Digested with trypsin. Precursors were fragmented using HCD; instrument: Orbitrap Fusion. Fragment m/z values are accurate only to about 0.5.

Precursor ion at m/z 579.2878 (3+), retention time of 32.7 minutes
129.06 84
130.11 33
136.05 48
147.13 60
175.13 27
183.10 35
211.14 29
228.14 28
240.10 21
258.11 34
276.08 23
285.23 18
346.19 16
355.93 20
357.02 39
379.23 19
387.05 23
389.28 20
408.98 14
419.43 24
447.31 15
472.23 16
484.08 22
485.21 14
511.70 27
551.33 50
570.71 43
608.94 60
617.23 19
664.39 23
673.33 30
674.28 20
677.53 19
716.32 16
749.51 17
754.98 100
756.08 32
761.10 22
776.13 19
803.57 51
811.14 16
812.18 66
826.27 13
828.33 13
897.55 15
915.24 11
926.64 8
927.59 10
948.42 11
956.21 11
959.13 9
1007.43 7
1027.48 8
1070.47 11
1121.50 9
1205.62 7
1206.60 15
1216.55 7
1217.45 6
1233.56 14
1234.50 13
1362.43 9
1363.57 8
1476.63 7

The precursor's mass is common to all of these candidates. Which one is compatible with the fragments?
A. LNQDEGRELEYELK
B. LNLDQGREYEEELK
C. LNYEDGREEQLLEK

Which one? C, LNYEDGREEQLLEK. Ion types: b and y; matched: 9 for A, 9 for B and 12 for C.

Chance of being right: 99%
Peaks accounted for: 754.98: y12^2+ | 129.06: y1-H2O | 812.18: y13^2+ | 147.13: y1 | 608.94: y10^2+ | 551.33: y9^2+ | 136.05: immonium Y | 258.11: y2-H2O | 673.33: y11^2+ | 211.14: b2-NH3 | 228.14: b2 | 276.08: y2 | 664.39: y11-H2O^2+ or a6 | 389.28: y3 | 617.23: b5-H2O | 1027.48: y8-NH3